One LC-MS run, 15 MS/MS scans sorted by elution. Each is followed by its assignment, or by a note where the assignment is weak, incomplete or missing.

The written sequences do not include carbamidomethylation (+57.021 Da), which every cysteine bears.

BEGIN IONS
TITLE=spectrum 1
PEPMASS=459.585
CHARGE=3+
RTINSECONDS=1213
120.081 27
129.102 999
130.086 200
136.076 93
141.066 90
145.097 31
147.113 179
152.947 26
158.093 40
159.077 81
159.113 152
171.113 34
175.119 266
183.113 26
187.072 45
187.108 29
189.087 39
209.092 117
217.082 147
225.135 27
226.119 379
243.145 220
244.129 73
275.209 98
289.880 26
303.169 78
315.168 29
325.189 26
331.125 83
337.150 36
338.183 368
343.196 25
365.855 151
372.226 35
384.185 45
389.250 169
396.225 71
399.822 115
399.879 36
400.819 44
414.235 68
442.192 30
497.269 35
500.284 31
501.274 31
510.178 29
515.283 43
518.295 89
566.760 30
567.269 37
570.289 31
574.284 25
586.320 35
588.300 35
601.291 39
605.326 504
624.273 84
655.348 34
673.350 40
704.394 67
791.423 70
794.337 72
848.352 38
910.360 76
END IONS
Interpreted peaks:
- y1 +K, 147.11
- y2 +K, 275.21
- y3 +N, 389.25
- y4 +E, 518.30
- y5 +S, 605.33
- y5++, 303.17
- y6 +V, 704.39
- y7 +S, 791.42
- b2 +AD, 187.07
- b3 +K, 315.17
- b4 +V, 414.24
- b5 +T, 515.28
- b6 +A, 586.32
- b7 +S, 673.35
- y1-H2O, 129.10
- y1-NH3, 130.09
- y3-NH3, 372.23
- y4-H2O, 500.28
- y4-NH3, 501.27
- y5-NH3, 588.30
- b4-H2O, 396.23
- b5-H2O, 497.27
- b7-H2O, 655.35
- a2, 159.08
- internal-SEN, 331.13
- internal-DKV, 343.20
Possible identities:
#1 ADKVTASVSENKK, very strong

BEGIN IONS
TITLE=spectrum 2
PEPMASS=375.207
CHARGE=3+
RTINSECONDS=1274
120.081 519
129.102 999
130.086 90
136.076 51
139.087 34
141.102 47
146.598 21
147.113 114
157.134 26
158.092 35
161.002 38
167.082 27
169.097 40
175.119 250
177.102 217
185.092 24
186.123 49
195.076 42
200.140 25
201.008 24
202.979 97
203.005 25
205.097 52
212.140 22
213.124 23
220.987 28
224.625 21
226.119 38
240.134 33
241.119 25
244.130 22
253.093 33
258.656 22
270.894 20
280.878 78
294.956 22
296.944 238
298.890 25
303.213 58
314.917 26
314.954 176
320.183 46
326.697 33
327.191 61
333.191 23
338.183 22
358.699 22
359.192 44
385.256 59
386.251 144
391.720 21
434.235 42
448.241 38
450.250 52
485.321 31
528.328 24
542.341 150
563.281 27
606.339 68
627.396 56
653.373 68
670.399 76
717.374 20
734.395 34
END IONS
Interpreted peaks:
- y1 +R, 175.12
- y2 +K, 303.21
- y3 +M[+15.9949], 450.25
- y5 +GV, 606.34
- y6 +Q, 734.40
- b2 +GK, 186.12
- y1-NH3, 158.09
- y3-CH4SO, 386.25
- y4-CH4SO, 485.32
- y5-CH4SO, 542.34
- y6-CH4SO, 670.40
- y6-NH3, 717.37
- y6-NH3++, 359.19
- b2-NH3, 169.10
- b3-NH3, 226.12
- internal-KGF, 333.19
- imm F, 120.08
Possible identities:
#1 GKGFQGVM[+15.9949]KR, very strong

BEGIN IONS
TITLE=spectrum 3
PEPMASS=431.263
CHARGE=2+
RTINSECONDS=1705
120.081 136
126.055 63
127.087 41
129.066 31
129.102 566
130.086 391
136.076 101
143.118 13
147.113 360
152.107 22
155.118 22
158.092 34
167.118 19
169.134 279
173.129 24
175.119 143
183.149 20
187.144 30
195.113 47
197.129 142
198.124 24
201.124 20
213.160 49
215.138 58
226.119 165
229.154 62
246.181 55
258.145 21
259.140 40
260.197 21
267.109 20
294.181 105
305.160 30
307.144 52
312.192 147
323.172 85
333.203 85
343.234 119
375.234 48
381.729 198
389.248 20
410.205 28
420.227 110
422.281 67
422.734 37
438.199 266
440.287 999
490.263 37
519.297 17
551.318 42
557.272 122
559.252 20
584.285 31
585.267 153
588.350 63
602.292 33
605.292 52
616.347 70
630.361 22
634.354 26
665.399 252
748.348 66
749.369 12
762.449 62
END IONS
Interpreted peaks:
- y1 +K, 147.11
- y2 +V, 246.18
- y3 +P, 343.23
- y4 +P, 440.29
- y6 +PQ, 665.40
- y6++, 333.20
- y7 +P, 762.45
- y7++, 381.73
- b2 +VP, 197.13
- b3 +P, 294.18
- b5 +QP, 519.30
- b6 +P, 616.35
- y1-H2O, 129.10
- y1-NH3, 130.09
- y2-NH3, 229.15
- y5-NH3, 551.32
- a2, 169.13
- a6, 588.35
- internal-PP-CO, 167.12
- internal-PP, 195.11
- internal-PQ-CO, 198.12
- internal-PQ, 226.12
- internal-PPQ, 323.17
- internal-PPQP, 420.23
Possible identities:
#1 VPPQPPVK, very strong

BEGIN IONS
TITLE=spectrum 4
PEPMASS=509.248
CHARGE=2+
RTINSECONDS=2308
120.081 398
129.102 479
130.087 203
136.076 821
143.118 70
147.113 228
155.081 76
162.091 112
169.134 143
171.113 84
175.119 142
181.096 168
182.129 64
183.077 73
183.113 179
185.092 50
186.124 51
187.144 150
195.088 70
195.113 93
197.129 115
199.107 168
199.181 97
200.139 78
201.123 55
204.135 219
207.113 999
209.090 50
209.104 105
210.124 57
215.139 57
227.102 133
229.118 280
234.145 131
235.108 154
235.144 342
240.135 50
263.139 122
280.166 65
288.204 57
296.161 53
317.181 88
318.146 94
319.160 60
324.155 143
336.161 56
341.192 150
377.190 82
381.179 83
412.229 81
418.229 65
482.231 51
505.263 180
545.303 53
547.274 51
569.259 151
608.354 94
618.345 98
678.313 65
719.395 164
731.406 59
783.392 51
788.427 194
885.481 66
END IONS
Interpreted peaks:
- y1 +K, 147.11
- y2 +S, 234.15
- y3 +M[+15.9949], 381.18
- y4 +T, 482.23
- y5 +S, 569.26
- y7 +TL, 783.39
- b2 +SF, 235.11
- y1-H2O, 129.10
- y1-NH3, 130.09
- y3-CH4SO, 317.18
- y4-CH4SO, 418.23
- y5-CH4SO, 505.26
- y6-CH4SO, 618.35
- y7-CH4SO, 719.40
- b3-H2O, 318.15
- a2, 207.11
- imm F, 120.08
Possible identities:
#1 SFTLSTM[+15.9949]SK, very strong
Further peaks fit a co-eluting peptide: MPGSVQEIR [z=2] - y1 175.12, y2 288.20, y4 545.30, y6 731.41, y7 788.43, y8 885.48

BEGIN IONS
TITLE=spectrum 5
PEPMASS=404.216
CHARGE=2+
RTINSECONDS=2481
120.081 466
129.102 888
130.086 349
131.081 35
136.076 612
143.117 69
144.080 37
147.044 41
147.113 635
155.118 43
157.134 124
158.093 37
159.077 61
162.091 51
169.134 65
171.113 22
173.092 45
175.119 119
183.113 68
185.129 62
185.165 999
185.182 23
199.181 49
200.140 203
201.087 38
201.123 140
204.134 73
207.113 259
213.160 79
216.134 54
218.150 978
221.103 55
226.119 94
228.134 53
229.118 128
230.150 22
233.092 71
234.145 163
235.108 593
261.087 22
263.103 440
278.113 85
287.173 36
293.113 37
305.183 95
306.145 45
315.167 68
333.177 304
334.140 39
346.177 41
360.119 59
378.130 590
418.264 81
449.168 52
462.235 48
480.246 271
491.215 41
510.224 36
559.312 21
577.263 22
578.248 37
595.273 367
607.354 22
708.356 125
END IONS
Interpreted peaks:
- y1 +K, 147.11
- y2 +A, 218.15
- y3 +D, 333.18
- y4 +F, 480.25
- y5 +D, 595.27
- y6 +I, 708.36
- b2 +VI, 213.16
- y1-H2O, 129.10
- y1-NH3, 130.09
- y2-H2O, 200.14
- y2-NH3, 201.12
- y3-H2O, 315.17
- y4-H2O, 462.24
- y5-H2O, 577.26
- y5-NH3, 578.25
- a2, 185.17
- internal-ID, 229.12
- internal-DF-CO, 235.11
- internal-DF, 263.10
- internal-FDA, 334.14
- internal-DFD, 378.13
- internal-DFDA, 449.17
- internal-IDFD, 491.22
- imm F, 120.08
Possible identities:
#1 VIDFDAK, very strong

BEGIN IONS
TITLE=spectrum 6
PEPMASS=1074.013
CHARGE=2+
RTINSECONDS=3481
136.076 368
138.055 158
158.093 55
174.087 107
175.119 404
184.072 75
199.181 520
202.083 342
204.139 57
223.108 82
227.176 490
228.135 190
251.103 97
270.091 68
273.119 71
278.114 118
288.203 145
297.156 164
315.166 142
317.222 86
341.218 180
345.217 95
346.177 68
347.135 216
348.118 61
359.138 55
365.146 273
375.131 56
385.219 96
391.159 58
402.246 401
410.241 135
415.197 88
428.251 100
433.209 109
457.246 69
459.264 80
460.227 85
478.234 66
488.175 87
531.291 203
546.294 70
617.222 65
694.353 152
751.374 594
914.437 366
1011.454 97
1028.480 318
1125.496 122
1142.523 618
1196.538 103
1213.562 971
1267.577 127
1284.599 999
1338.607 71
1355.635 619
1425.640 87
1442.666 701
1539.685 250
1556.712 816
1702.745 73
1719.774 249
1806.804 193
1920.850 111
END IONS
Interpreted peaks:
- y1 +R, 175.12
- y2 +L, 288.20
- y3 +N, 402.25
- y4 +E, 531.29
- y5 +Y, 694.35
- y6 +G, 751.37
- y7 +Y, 914.44
- y8 +N, 1028.48
- y9 +N, 1142.52
- y10 +A, 1213.56
- y11 +A, 1284.60
- y12 +A, 1355.64
- y13 +S, 1442.67
- y14 +N, 1556.71
- y15 +Y, 1719.77
- y16 +S, 1806.80
- y17 +N, 1920.85
- b2 +IL, 227.18
- b3 +N, 341.22
- b4 +S, 428.25
- y1-NH3, 158.09
- y3-NH3, 385.22
- y8-NH3, 1011.45
- y9-NH3, 1125.50
- y10-NH3, 1196.54
- y11-NH3, 1267.58
- y12-NH3, 1338.61
- y13-NH3, 1425.64
- y14-NH3, 1539.69
- y15-NH3, 1702.75
- b4-H2O, 410.24
- a2, 199.18
- internal-NS-CO, 174.09
- internal-NS-H2O, 184.07
- internal-NS, 202.08
- internal-SY-CO, 223.11
- internal-LN, 228.14
- internal-SY, 251.10
- internal-NSA, 273.12
- internal-YN, 278.11
- internal-LNS-H2O, 297.16
- internal-LNS, 315.17
- internal-NSY-H2O, 347.14
- internal-NSY, 365.15
- imm Y, 136.08
Possible identities:
#1 ILNSYNSAAANNYGYENLR, very strong

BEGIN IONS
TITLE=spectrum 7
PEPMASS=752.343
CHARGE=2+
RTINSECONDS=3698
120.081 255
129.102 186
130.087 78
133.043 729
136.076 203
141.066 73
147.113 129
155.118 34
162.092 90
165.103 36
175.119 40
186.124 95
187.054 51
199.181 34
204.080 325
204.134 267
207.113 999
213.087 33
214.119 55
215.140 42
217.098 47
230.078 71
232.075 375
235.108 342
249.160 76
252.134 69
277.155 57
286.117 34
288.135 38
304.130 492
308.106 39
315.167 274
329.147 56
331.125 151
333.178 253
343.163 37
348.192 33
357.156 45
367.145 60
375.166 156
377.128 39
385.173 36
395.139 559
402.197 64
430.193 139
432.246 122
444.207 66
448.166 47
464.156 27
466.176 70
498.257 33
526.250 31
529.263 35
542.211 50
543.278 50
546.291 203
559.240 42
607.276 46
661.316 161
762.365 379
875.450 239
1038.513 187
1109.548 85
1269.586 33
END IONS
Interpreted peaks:
- y1 +K, 147.11
- y2 +G, 204.13
- y3 +E, 333.18
- y4 +V, 432.25
- y5 +N, 546.29
- y6 +D, 661.32
- y7 +T, 762.37
- y8 +I, 875.45
- y9 +Y, 1038.51
- y10 +A, 1109.55
- y11 +C, 1269.59
- b2 +SF, 235.11
- b3 +C, 395.14
- b4 +A, 466.18
- y1-H2O, 129.10
- y1-NH3, 130.09
- y2-H2O, 186.12
- y3-H2O, 315.17
- y5-NH3, 529.26
- b2-H2O, 217.10
- b3-H2O, 377.13
- b4-H2O, 448.17
- a2, 207.11
- a3, 367.15
- internal-CA-CO, 204.08
- internal-NV, 214.12
- internal-IT, 215.14
- internal-DN, 230.08
- internal-CA, 232.08
- internal-YI-CO, 249.16
- internal-YI, 277.16
- internal-FC, 308.11
- internal-DNV, 329.15
- internal-TDN, 331.13
- internal-NVE, 343.16
- internal-AYI, 348.19
- internal-TDNV, 430.19
- internal-ITDN, 444.21
- internal-FCAY, 542.21
- imm F, 120.08
- imm C(cam), 133.04
- imm Y, 136.08
Possible identities:
#1 SFCAYITDNVEGK, very strong

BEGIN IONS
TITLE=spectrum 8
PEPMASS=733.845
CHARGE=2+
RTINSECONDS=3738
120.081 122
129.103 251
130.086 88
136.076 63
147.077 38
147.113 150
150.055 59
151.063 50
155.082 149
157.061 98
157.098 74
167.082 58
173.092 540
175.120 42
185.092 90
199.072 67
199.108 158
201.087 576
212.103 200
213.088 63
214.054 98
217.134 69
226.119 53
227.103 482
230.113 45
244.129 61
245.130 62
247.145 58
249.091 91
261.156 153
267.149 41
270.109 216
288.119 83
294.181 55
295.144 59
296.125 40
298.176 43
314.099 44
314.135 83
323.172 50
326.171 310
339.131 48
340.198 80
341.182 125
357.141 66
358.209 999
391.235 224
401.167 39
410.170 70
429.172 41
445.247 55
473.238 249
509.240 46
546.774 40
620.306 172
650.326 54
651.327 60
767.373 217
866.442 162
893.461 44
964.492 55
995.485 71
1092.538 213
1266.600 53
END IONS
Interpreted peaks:
- y1 +K, 147.11
- y2 +N, 261.16
- y3 +P, 358.21
- y4 +D, 473.24
- y5 +F, 620.31
- y6 +F, 767.37
- y7 +V, 866.44
- y8 +E, 995.49
- y9 +P, 1092.54
- y9++, 546.77
- y11 +SS, 1266.60
- b2 +AE, 201.09
- b3 +S, 288.12
- y1-H2O, 129.10
- y1-NH3, 130.09
- y2-NH3, 244.13
- y3-H2O, 340.20
- y3-NH3, 341.18
- b3-H2O, 270.11
- b4-H2O, 357.14
- a2, 173.09
- internal-SP-CO, 157.10
- internal-SP-H2O, 167.08
- internal-SP, 185.09
- internal-PE-CO, 199.11
- internal-PN, 212.10
- internal-DP, 213.09
- internal-PE, 227.10
- internal-VF, 247.15
- internal-FF-CO, 267.15
- internal-FF, 295.14
- internal-SPE-H2O, 296.13
- internal-SPE, 314.14
- internal-PEV, 326.17
- internal-ESSP, 401.17
- internal-FFD, 410.17
- internal-VFFD, 509.24
- imm F, 120.08
Possible identities:
#1 AESSPEVFFDPNK, very strong

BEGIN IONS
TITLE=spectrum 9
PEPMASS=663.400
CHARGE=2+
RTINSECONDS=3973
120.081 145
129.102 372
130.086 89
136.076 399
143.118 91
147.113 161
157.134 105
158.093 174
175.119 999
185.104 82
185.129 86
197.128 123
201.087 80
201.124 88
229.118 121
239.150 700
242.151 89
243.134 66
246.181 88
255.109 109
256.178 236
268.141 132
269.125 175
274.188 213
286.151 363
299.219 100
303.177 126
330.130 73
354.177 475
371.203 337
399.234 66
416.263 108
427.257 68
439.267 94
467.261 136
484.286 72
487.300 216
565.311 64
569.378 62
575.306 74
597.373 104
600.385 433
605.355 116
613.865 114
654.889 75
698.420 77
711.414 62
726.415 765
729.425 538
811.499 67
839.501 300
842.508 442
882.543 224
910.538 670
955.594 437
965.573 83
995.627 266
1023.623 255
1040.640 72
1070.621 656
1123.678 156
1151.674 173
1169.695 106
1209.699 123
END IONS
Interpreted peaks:
- y1 +R, 175.12
- y2 +Q, 303.18
- y3 +I, 416.26
- y4 +A, 487.30
- y5 +I, 600.39
- y6 +E, 729.43
- y7 +I, 842.51
- y8 +L, 955.59
- y9 +D, 1070.62
- y10++ +R, 613.87
- b2 +VR, 256.18
- b3 +D, 371.20
- b4 +L, 484.29
- b5 +I, 597.37
- b6 +E, 726.42
- b7 +I, 839.50
- b8 +A, 910.54
- b9 +I, 1023.62
- b10 +Q, 1151.67
- y1-NH3, 158.09
- y2-NH3, 286.15
- y3-NH3, 399.23
- y6-H2O, 711.41
- y10-NH3, 1209.70
- y10-NH3++, 605.36
- b2-NH3, 239.15
- b3-NH3, 354.18
- b4-NH3, 467.26
- a5, 569.38
- a6, 698.42
- a7, 811.50
- a8, 882.54
- a9, 995.63
- a10, 1123.68
- precursor-NH3++, 654.89
- internal-IA-CO, 157.13
- internal-IA, 185.13
- internal-DL-CO, 201.12
- internal-DL, 229.12
- internal-IQ, 242.15
- internal-IE, 243.13
- internal-IEIA, 427.26
Possible identities:
#1 VRDLIEIAIQR, very strong

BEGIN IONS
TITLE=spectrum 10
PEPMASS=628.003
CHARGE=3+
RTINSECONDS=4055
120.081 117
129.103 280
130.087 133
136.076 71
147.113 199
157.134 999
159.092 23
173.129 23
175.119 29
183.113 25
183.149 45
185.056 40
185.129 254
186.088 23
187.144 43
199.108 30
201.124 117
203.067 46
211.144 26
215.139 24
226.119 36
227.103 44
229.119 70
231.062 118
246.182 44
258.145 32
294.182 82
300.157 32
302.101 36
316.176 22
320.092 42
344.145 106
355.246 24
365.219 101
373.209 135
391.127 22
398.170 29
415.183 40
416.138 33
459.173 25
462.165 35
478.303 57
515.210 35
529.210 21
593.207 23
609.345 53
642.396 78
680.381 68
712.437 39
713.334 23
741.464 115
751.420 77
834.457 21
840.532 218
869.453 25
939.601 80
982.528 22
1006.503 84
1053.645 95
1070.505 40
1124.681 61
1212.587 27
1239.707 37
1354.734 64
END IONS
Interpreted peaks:
- y1 +K, 147.11
- y3 +PE, 373.21
- y5 +RI, 642.40
- y6 +V, 741.46
- y7 +V, 840.53
- y8 +V, 939.60
- y9 +N, 1053.65
- y10 +A, 1124.68
- y11 +D, 1239.71
- y12 +D, 1354.73
- b2 +AL, 185.13
- b3 +D, 300.16
- b4 +D, 415.18
- y1-H2O, 129.10
- y1-NH3, 130.09
- y2-H2O, 258.15
- a2, 157.13
- internal-IP-CO, 183.15
- internal-AN, 186.09
- internal-PE-CO, 199.11
- internal-LD-CO, 201.12
- internal-DD-CO, 203.07
- internal-IP, 211.14
- internal-PE, 227.10
- internal-LD, 229.12
- internal-DD, 231.06
- internal-DDA, 302.10
- internal-LDD, 344.15
- internal-VVR, 355.25
- internal-DDID, 459.17
Possible identities:
#1 ALDDIDDANVVVRIPEK, very strong
Further peaks fit a co-eluting peptide: AIGDM[+15.9949]AAMIAFK [z=2] - y2 294.18, y3 365.22, y4 478.30, y5 609.35, y6 680.38, y7 751.42, y10 1070.51

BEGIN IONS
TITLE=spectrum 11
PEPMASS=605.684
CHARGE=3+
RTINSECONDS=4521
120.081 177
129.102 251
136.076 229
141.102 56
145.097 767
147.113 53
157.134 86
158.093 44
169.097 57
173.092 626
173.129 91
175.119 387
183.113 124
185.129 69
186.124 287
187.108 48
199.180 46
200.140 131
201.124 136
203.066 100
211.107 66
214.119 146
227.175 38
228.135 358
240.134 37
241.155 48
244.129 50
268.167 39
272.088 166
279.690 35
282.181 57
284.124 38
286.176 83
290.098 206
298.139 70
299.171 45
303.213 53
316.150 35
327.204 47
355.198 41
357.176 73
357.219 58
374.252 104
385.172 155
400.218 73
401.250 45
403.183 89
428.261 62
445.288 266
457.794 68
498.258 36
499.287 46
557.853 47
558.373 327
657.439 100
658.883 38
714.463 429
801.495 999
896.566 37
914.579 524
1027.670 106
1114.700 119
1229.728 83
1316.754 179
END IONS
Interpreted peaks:
- y1 +R, 175.12
- y2 +K, 303.21
- y3 +A, 374.25
- y4 +A, 445.29
- y5 +I, 558.37
- y5++, 279.69
- y6 +V, 657.44
- y7 +G, 714.46
- y8 +S, 801.50
- y8++, 401.25
- y9 +L, 914.58
- y9++, 457.79
- y10 +L, 1027.67
- y11 +S, 1114.70
- y11++, 557.85
- y12 +D, 1229.73
- y13 +S, 1316.75
- y13++, 658.88
- b2 +TA, 173.09
- b3 +L, 286.18
- b4 +N, 400.22
- b5 +V, 499.29
- y1-NH3, 158.09
- y4-NH3, 428.26
- y9-H2O, 896.57
- b3-H2O, 268.17
- a2, 145.10
- internal-AL-CO, 157.13
- internal-VS-H2O, 169.10
- internal-SL-CO, 173.13
- internal-SL-H2O, 183.11
- internal-AL, 185.13
- internal-NV-CO, 186.12
- internal-VS, 187.11
- internal-LL-CO, 199.18
- internal-AK, 200.14
- internal-SL, 201.12
- internal-SD, 203.07
- internal-NV, 214.12
- internal-LL, 227.18
- internal-LN, 228.14
- internal-SGV, 244.13
- internal-SDS-H2O, 272.09
- internal-SDS, 290.10
- internal-DSL-H2O, 298.14
- internal-ALN, 299.17
- internal-DSL, 316.15
- internal-LNV, 327.20
- internal-SDSL, 403.18
Possible identities:
#1 TALNVSDSLLSGVIAAKR, very strong

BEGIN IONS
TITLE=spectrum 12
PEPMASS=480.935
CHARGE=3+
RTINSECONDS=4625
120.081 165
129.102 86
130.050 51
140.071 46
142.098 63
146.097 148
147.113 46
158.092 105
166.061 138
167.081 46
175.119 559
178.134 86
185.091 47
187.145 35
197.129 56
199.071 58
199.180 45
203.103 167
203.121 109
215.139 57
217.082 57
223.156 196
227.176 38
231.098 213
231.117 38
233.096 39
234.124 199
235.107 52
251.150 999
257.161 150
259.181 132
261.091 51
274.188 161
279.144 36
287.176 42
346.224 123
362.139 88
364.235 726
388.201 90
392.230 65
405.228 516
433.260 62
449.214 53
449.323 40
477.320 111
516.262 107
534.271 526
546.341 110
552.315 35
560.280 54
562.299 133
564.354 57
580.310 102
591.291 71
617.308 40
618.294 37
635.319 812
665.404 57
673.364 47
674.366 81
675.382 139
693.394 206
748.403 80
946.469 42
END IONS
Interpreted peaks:
- y1 +R, 175.12
- y2 +V, 274.19
- y3 +M, 405.23
- y4 +E, 534.27
- y5 +T, 635.32
- y6 +I, 748.40
- b2 +LH, 251.15
- b3 +L, 364.24
- b4 +L, 477.32
- b5 +S, 564.35
- b6 +E, 693.39
- y1-NH3, 158.09
- y2-NH3, 257.16
- y3-NH3, 388.20
- y4-H2O, 516.26
- y5-H2O, 617.31
- y5-NH3, 618.29
- y8-H2O, 946.47
- b3-H2O, 346.22
- b5-H2O, 546.34
- b6-H2O, 675.38
- a2, 223.16
- a4, 449.32
- internal-IT-CO, 187.15
- internal-IT-H2O, 197.13
- internal-SE-H2O, 199.07
- internal-LL-CO, 199.18
- internal-TE-CO, 203.10
- internal-MV-CO, 203.12
- internal-IT, 215.14
- internal-SE, 217.08
- internal-LL, 227.18
- internal-TE, 231.10
- internal-MV, 231.12
- internal-EM-CO, 233.10
- internal-EM, 261.09
- internal-TEM, 362.14
Possible identities:
#1 LHLLSEITEMVR, very strong

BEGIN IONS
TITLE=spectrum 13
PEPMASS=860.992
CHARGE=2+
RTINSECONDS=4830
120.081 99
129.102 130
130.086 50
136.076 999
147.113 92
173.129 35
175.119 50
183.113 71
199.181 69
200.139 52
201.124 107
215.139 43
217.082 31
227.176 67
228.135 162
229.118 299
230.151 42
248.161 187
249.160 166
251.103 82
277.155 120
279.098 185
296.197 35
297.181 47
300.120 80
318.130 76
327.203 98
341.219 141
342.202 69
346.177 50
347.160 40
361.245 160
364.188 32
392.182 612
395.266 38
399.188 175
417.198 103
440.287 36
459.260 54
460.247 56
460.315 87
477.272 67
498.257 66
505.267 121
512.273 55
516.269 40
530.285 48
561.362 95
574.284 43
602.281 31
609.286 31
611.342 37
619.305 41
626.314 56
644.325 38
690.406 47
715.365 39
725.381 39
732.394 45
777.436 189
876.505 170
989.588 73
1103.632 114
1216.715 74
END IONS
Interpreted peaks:
- y1 +K, 147.11
- y2 +T, 248.16
- y3 +I, 361.25
- y4 +V, 460.32
- y5 +T, 561.36
- y6 +E, 690.41
- y7 +S, 777.44
- y8 +V, 876.51
- y9 +L, 989.59
- y10 +N, 1103.63
- y11 +L, 1216.72
- b2 +ID, 229.12
- b3 +Y, 392.18
- b4 +L, 505.27
- b6 +LN, 732.39
- y1-H2O, 129.10
- y1-NH3, 130.09
- y2-H2O, 230.15
- b6-NH3, 715.37
- a2, 201.12
- a3, 364.19
- a4, 477.27
- internal-LL-CO, 199.18
- internal-LN-CO, 200.14
- internal-IT, 215.14
- internal-SE, 217.08
- internal-LL, 227.18
- internal-LN, 228.14
- internal-YL-CO, 249.16
- internal-DY-CO, 251.10
- internal-YL, 277.16
- internal-DY, 279.10
- internal-SET-H2O, 300.12
- internal-SET, 318.13
- internal-NLV, 327.20
- internal-LLN, 341.22
- internal-VSET, 417.20
- internal-LNLV, 440.29
- imm Y, 136.08
Possible identities:
#1 IDYLLNLVSETVITK, very strong

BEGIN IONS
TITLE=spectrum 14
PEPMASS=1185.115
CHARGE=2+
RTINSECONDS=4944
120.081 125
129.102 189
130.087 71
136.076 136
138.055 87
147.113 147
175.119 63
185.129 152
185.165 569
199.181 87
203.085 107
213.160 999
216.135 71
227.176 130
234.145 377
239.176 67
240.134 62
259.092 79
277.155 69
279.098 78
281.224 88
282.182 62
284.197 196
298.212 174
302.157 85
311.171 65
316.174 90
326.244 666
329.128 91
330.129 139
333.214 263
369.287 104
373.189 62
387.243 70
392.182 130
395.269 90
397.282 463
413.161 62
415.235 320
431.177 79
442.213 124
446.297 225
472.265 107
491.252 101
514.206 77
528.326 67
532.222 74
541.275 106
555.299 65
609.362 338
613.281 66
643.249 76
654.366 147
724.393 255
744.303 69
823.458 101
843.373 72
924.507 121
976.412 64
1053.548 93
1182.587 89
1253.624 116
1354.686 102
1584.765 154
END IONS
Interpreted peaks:
- y1 +K, 147.11
- y2 +S, 234.15
- y3 +V, 333.21
- y4 +L, 446.30
- y5 +Y, 609.36
- y6 +D, 724.39
- y7 +V, 823.46
- y8 +T, 924.51
- y9 +E, 1053.55
- y10 +E, 1182.59
- y11 +A, 1253.62
- y12 +T, 1354.69
- y14 +TE, 1584.77
- b2 +VI, 213.16
- b3 +I, 326.24
- b4 +A, 397.28
- b5 +M, 528.33
- y1-H2O, 129.10
- y1-NH3, 130.09
- y2-H2O, 216.14
- b7-H2O, 654.37
- a2, 185.17
- a4, 369.29
- internal-IA, 185.13
- internal-II-CO, 199.18
- internal-AM, 203.09
- internal-II, 227.18
- internal-EE, 259.09
- internal-YL, 277.16
- internal-DY, 279.10
- internal-IIA, 298.21
- internal-AEE, 330.13
- internal-IAMG, 373.19
- internal-DYL, 392.18
- internal-ETAE, 431.18
- internal-VDYL, 491.25
- imm Y, 136.08
Possible identities:
#1 VIIAMGSITETAEETVDYLVSK, very strong

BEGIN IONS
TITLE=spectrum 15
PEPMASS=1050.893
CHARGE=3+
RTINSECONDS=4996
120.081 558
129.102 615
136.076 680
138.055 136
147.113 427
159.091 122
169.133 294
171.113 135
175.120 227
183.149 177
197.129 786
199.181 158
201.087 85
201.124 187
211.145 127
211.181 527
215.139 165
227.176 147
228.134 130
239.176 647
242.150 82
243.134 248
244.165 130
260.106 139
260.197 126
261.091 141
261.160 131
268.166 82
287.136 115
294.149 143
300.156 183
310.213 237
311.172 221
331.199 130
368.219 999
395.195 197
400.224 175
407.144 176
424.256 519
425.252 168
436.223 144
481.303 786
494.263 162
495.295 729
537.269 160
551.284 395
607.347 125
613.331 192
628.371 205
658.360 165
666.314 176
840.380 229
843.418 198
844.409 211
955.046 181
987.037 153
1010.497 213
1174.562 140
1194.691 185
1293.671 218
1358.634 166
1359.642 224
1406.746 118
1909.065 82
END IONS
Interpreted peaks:
- y1 +K, 147.11
- y4 +SAM, 436.22
- y5 +T, 537.27
- y13, 1293.67
- y14 +I, 1406.75
- b11++, 613.33
- y1-H2O, 129.10
- b2-NH3, 211.15
- imm Y, 136.08
- imm W, 159.09
Possible identities:
#1 KVWVVGVDVDQYAEGVIADGSSIILTSAMK, weak

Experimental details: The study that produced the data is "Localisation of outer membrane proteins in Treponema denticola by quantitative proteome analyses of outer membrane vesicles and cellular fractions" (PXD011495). The sample was sourced from Treponema denticola ATCC 35405. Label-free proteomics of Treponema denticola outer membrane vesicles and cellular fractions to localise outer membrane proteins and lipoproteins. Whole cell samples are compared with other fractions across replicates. Conditions of this sample: strain: ATCC 35405. The peptides come from proteins digested with trypsin. Run on Q Exactive, fragmented with HCD.